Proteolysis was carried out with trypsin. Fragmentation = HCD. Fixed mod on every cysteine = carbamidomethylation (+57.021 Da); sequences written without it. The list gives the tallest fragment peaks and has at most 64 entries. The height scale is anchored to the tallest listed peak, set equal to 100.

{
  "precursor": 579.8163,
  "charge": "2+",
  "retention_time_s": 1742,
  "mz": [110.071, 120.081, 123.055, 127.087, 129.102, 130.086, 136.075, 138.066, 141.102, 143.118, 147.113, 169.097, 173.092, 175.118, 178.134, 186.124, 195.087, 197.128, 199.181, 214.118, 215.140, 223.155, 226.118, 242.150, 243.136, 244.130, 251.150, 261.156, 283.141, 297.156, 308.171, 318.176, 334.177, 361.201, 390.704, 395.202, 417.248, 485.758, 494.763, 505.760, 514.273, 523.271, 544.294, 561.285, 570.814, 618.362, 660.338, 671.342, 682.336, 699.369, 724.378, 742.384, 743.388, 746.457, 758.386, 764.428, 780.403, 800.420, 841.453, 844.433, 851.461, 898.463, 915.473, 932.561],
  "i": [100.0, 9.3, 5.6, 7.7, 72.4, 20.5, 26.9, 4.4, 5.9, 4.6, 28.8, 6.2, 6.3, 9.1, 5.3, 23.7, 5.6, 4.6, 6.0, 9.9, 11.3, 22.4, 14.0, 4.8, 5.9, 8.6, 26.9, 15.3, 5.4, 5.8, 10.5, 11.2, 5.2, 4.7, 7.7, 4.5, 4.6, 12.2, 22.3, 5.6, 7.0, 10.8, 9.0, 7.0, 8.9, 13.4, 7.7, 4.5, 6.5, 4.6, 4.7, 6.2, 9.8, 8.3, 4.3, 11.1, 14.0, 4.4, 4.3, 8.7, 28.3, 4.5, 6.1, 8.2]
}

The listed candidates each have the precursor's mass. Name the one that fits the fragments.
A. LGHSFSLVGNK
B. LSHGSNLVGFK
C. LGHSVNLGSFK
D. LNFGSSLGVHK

Candidate A. b and y ions matched to peaks: 12 for A, 4 for B, 8 for C and 2 for D.

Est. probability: 0.99
Peak assignments:
* 110.07 = immonium H
* 120.08 = immonium F
* 129.10 = y1-H2O
* 130.09 = y1-NH3
* 143.12 = a2
* 147.11 = y1
* 195.09 = GH internal
* 244.13 = y2-NH3
* 261.16 = y2
* 308.17 = b3
* 318.18 = y3
* 395.20 = b4
* 417.25 = y4
* 485.76 = y9-H2O 2+
* 494.76 = y9 2+
* 514.27 = y10-H2O 2+
* 523.27 = y10 2+
* 570.81 = p-H2O 2+
* 724.38 = b7-H2O
* 742.38 = b7
* 764.43 = y7
* 841.45 = b8
* 851.46 = y8